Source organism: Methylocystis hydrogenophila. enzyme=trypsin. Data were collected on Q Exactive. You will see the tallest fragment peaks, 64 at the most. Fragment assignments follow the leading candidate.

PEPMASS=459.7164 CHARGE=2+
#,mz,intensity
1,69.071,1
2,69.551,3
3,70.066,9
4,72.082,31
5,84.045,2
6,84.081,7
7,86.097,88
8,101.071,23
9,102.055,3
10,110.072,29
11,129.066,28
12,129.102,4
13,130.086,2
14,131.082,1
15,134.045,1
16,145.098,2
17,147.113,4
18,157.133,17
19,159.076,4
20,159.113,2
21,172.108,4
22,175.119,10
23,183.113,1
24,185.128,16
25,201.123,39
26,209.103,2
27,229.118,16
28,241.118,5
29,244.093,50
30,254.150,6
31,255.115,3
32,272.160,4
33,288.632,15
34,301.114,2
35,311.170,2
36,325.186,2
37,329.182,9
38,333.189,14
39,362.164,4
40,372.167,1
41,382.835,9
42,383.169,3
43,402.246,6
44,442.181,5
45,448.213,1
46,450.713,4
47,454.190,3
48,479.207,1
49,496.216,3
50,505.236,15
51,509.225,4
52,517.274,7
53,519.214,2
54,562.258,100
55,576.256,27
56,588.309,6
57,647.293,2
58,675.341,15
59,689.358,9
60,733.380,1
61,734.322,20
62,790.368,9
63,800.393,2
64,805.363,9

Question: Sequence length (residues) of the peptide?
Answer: Number of residues: 10.

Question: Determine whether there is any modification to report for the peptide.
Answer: No reportable modification.

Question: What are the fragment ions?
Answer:
ion	m/z
y1 +R	175.119
y3 +AS	333.189
y4 +D	448.213
y5 +G	505.236
y6 +G	562.258
y7 +I	675.341
y8 +D	790.368
b2 +GA	129.066
b3 +D	244.093
a2	101.071
parent-H2O 2+	450.713
int. AS-CO	131.082
int. AS	159.076
int. DI-CO	201.123
int. DI	229.118
int. GGDA	301.114
immonium L/I	86.097

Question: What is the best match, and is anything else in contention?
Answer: GADIGGDASR
Conf.: secure, 99%
Competing matches: n/a

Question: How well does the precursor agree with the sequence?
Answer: The error is -2.2 ppm, given a calculated m/z of 459.7174.

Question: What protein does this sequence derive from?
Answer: Alpha/beta hydrolase (EHO51_14935, A0A3G8M9N9, Methylocystis rosea), residues 176 to 185.